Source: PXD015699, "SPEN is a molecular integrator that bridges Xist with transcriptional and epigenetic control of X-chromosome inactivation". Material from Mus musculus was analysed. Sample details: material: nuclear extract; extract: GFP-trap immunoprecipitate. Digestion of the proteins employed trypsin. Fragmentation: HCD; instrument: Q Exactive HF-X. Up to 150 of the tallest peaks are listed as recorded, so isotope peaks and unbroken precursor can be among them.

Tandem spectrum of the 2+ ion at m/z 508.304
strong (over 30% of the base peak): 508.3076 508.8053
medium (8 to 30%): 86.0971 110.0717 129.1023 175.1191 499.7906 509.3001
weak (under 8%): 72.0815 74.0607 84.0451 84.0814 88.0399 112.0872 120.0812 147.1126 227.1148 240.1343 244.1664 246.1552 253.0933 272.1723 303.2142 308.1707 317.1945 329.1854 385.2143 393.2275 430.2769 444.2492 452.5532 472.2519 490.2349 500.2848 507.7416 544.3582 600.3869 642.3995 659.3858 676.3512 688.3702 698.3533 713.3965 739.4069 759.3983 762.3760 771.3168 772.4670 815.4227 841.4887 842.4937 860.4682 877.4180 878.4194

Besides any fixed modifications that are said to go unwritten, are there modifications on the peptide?
None.

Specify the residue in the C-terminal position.
R (arginine).

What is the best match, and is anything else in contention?
#1 SRIDQLKR [99%]

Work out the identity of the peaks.
84.0451  Q-17 immonium
84.0814  K-17 immonium
86.0971  L/I immonium
88.0399  D immonium
112.0872  R-17 immonium
175.1191  y1
227.1148  b2-17
303.2142  y2
472.2519  b4
499.7906  prec-17^2
508.3076  prec^2
508.8053  prec^2 13C
544.3582  y4
659.3858  y5
713.3965  b6
772.4670  y6
841.4887  b7
842.4937  b7 13C

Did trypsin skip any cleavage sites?
Missed cleavages: 2; C-terminal to R2 and K7.